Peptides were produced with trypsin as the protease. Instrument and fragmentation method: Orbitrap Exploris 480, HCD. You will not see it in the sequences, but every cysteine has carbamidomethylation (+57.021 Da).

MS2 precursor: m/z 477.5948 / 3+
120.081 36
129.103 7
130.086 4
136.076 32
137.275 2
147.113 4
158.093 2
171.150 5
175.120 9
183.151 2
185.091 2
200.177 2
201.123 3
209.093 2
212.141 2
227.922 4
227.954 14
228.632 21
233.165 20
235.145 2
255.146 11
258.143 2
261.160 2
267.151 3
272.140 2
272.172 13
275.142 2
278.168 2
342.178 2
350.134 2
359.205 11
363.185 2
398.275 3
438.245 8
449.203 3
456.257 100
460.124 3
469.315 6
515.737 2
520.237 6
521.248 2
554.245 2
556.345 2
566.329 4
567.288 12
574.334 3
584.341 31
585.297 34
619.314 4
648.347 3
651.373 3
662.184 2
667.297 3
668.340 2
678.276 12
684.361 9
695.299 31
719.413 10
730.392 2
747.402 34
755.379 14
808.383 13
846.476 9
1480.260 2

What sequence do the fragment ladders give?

Converting the precursor at m/z 477.5948 (3+) to neutral mass gives 1429.763 Da.

We read the y series from the C-terminus, starting from water plus a proton (19.018):
y1 175.120: +156.102 = R
y2 272.172: +97.052 = P
y3 359.205: +87.033 = S
y4 456.257: +97.052 = P
y5 585.297: +129.040 = E
y6 684.361: +99.064 = V
Gap from the last y ion to MH+: 746.41 = a gap, left open

b ladder (N-terminus first), start = proton (1.007):
b ion 398.275: +397.268 = a gap, left open
b ion 469.315: +71.040 = A
b ion 584.341: +115.026 = D
b ion 747.402: +163.061 = Y
b ion 846.476: +99.074 = V

Result: [397.268 Da]ADYVEPSPR, incomplete where a mass is shown.

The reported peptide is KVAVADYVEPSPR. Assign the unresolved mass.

Gap 397.268 -> KVAV (397.269)
The whole peptide comes to 1429.757 Da, against 1429.763 measured.

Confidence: 0.99
Interpreted peaks: y1 at 175.120 | y2 at 272.172 | y3 at 359.205 | y4 at 456.257 | y4^2 at 228.632 | y5 at 585.297 | y6 at 684.361 | b4 at 398.275 | b5 at 469.315 | b6 at 584.341 | b7 at 747.402 | b8 at 846.476 | y1-17 at 158.093 | y2-17 at 255.146 | y3-17 at 342.178 | y4-18 at 438.245 | y5-18 at 567.288 | b6-18 at 566.329 | a2 at 200.177 | a6 at 556.345 | a7 at 719.413 | int PS at 185.091 | int ADY at 350.134 | int VADY at 449.203 | imm(Y) at 136.076